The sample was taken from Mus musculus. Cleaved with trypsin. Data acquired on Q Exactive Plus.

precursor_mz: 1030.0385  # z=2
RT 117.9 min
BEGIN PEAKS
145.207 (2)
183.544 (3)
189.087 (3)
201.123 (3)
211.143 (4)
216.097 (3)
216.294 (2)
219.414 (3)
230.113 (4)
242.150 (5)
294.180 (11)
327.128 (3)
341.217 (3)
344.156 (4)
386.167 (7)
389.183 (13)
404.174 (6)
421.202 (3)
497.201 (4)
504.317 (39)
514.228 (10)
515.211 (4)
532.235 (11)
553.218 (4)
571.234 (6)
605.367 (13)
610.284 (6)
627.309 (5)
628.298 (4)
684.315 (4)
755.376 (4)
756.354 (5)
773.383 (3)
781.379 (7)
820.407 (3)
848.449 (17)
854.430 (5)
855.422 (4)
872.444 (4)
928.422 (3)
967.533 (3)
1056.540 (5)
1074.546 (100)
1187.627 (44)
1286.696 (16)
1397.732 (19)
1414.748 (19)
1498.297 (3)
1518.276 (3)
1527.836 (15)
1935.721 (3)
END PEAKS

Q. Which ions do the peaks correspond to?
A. 294.180: y2 +FK, 504.317: y4 +PI, 605.367: y5 +T, 848.449: y8 +GGE, 1074.546: y10 +PE, 1187.627: y11 +L, 1286.696: y12 +V, 1414.748: y13 +Q, 1527.836: y14 +I, 189.087: b2 +ST, 404.174: b4 +NT, 532.235: b5 +Q, 773.383: b7 +IQ, 872.444: b8 +V, 1056.540: y10-H2O, 1397.732: y13-NH3, 386.167: b4-H2O, 514.228: b5-H2O, 515.211: b5-NH3, 627.309: b6-H2O, 628.298: b6-NH3, 756.354: b7-NH3, 854.430: b8-H2O, 855.422: b8-NH3, 211.143: LP internal, 216.097: TN internal, 230.113: TQ internal, 242.150: QI internal, 341.217: IQV internal, 344.156: NTQ internal, 571.234: PEGGET internal

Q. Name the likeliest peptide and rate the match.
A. {"STNTQIQVLPEGGETPIFK": "secure, 99%"}

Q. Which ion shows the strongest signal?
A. At m/z 1074.546 the ion is y10, which denotes the last 10 residues (PEGGETPIFK), charge 1+.

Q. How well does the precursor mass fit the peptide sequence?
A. Since the calculated m/z is 1030.0389, the error works out to -0.4 ppm.

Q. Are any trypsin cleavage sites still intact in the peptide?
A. Missed sites: 0.

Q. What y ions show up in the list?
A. y2, y4, y5, y8, y10, y11, y12, y13 and y14.